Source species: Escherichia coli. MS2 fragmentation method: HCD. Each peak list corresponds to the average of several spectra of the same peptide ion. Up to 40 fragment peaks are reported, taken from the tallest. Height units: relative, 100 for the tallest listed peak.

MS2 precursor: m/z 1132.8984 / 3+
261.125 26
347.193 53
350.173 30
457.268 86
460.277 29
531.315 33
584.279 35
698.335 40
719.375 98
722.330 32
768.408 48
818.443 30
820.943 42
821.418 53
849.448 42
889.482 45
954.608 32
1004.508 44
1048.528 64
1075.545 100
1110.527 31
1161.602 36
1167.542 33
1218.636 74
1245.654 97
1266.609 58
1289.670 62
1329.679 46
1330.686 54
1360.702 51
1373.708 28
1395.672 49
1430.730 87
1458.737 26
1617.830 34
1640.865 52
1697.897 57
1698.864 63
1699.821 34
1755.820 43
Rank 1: LEHGFIAPSIN(+0.98)IEELDEQAAGLNIVTETTDR [fairly confident]
Mods: deamidation on N11 | Formula: C147H234N38O54 | Monoisotopic mass: 3395.6733 Da | Cleavages seen: 11 of 30 | Protein match: 3-oxoacyl-[acyl-carrier-protein] synthase 1 (fabB, P0A953) | Protein positions: 350-380
Explained peaks:
261.125 26 n/a
347.193 53 n/a
350.173 30 n/a
457.268 86 n/a
460.277 29 n/a
531.315 33 n/a
584.279 35 b5
698.335 40 n/a
719.375 98 n/a
722.330 32 y6
768.408 48 b7
818.443 30 n/a
820.943 42 n/a
821.418 53 y7
849.448 42 n/a
889.482 45 n/a
954.608 32 n/a
1004.508 44 n/a
1048.528 64 y9
1075.545 100 n/a
1110.527 31 n/a
1161.602 36 y10
1167.542 33 n/a
1218.636 74 y11
1245.654 97 n/a
1266.609 58 y23 2+
1289.670 62 y12
1329.679 46 b25-NH3 2+
1330.686 54 n/a
1360.702 51 y13
1373.708 28 n/a
1395.672 49 n/a
1430.730 87 n/a
1458.737 26 n/a
1617.830 34 y15
1640.865 52 n/a
1697.897 57 n/a
1698.864 63 p 2+
1699.821 34 n/a
1755.820 43 n/a